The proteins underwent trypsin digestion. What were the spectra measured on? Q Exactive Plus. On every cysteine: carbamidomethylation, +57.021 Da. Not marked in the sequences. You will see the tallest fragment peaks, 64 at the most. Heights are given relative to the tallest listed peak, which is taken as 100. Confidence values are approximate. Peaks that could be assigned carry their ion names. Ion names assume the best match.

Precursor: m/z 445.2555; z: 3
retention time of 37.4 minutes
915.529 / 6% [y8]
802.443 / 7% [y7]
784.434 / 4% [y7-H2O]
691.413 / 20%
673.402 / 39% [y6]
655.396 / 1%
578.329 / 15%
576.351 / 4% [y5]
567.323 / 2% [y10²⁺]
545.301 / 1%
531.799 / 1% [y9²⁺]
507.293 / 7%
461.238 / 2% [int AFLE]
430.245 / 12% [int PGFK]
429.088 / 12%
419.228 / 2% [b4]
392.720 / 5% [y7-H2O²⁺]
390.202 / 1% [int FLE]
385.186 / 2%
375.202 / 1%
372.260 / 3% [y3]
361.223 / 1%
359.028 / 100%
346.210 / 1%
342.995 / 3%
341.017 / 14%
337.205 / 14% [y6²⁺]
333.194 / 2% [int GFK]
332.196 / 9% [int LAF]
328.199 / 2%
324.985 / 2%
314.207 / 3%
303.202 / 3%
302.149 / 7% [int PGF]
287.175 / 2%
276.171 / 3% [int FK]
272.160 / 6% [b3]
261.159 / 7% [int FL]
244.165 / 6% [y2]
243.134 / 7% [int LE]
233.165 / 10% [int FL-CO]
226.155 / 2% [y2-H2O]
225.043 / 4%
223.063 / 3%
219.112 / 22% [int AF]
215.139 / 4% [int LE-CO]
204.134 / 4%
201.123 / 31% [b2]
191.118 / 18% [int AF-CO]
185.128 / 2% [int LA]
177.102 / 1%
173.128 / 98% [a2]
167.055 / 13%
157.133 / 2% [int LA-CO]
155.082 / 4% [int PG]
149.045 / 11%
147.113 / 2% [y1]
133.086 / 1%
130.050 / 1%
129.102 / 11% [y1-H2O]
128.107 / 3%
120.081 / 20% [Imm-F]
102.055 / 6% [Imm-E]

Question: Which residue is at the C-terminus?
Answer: K, that is, lysine.

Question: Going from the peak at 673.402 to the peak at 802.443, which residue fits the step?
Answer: The gap comes to 129.041. The residue that fits is glutamate (E), residue mass 129.043.

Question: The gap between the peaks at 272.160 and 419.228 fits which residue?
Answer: Difference 147.068, in line with phenylalanine (F) (residue mass 147.068).

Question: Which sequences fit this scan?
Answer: SLAFLEPGFKPK
Confidence in the match: 0.99

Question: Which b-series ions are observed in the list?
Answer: b2, b3 and b4.

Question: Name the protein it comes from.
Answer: Uncharacterized protein (NEZAVI_LOCUS7364, A0A9P0H929), residues 213 to 224.

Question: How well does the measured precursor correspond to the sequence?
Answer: The calculated m/z comes out at 445.2553, for an error of +0.4 ppm.